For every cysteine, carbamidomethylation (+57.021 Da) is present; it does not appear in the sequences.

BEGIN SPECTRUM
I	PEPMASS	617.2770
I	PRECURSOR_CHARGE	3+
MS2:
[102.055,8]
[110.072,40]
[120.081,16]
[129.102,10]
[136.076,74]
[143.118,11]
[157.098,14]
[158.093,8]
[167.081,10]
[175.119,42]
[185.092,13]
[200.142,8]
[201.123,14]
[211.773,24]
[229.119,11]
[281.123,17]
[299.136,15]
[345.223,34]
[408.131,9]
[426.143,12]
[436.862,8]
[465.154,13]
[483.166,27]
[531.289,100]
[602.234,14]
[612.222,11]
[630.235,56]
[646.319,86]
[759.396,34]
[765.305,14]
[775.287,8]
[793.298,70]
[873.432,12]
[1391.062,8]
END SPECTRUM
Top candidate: [Acetyl]-MDHGFYPSNLDGEGLR
Posterior probability: 0.99
Next best: none found
PTMs: acetylation on the N-terminus
Theoretical neutral mass: 1848.8101 Da
Backbone bonds with an ion: 10 of 15
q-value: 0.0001
Precursor neutral mass: 1848.809 Da
Residues whose order the peaks leave open: M1-H3, P7-S8, G12-E13, G14-L15
Assignments:
y5	531.29
y6	646.32
Y immonium	136.08
b6	793.30
b5	630.24
y1	175.12
H immonium	110.07
y3	345.22
y7	759.40
b4	483.17
internal PSN-H2O	281.12
F immonium	120.08
internal PSN	299.14
a6	765.31
internal PS-CO	157.10
internal LD-CO	201.12
internal PS	185.09
b4-H2O	465.15
b3	426.14
y8	873.43
b5-H2O	612.22
internal LD	229.12
internal PS-H2O	167.08
b3-H2O	408.13
b6-H2O	775.29
y1-NH3	158.09
E immonium	102.06

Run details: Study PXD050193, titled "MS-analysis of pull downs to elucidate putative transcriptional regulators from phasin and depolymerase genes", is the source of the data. Organism of origin: Cupriavidus necator H16. Sample details: strain: Re2058/pCB113 (derived from H16); material: promoter pull-down eluate from crude protein extract; medium: mineral salts medium with canola oil and urea; treatment: promoter DNA pull-down. Digestion enzyme: trypsin. The peptides were measured on Q Exactive HF. The software merged each recognised isotope cluster into one peak at charge 1.